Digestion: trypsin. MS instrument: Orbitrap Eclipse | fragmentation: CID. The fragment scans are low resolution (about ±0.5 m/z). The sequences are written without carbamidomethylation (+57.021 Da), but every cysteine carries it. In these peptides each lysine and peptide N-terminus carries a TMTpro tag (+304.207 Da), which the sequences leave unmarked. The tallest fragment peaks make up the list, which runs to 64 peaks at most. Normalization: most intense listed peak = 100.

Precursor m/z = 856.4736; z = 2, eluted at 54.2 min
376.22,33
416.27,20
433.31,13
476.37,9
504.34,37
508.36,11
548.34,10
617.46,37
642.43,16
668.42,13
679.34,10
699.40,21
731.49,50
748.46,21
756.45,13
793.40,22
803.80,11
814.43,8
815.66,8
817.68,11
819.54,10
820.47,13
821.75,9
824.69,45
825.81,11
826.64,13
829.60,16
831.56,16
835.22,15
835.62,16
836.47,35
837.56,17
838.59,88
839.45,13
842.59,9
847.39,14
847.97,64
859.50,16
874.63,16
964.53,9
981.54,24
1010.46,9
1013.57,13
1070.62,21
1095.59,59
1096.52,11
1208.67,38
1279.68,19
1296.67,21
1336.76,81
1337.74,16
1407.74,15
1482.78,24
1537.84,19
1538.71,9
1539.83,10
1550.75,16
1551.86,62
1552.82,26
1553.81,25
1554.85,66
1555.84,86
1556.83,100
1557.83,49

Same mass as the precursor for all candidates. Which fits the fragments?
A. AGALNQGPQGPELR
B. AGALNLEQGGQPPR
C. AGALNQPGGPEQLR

AGALNQPGGPEQLR, option C. Count of matched b and y ions: 16 for A, 13 for B and 21 for C.

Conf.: secure
Ion assignments:
  376.22 b1
  416.27 y3
  433.31 b2
  476.37 a3
  504.34 b3
  548.34 y10++
  617.46 b4
  642.43 y5
  699.40 y6
  731.49 b5
  756.45 y7
  831.56 a6
  836.47 y8-NH3
  837.56 y8-NH3 isotope
  842.59 b6-NH3
  847.97 p-H2O++
  859.50 b6
  964.53 y9-NH3
  981.54 y9
  1013.57 b8
  1070.62 b9
  1095.59 y10
  1096.52 y10 isotope
  1208.67 y11
  1279.68 y12
  1296.67 b11
  1336.76 y13
  1337.74 y13 isotope
  1407.74 b12-NH3
  1537.84 b13
  1538.71 b13 isotope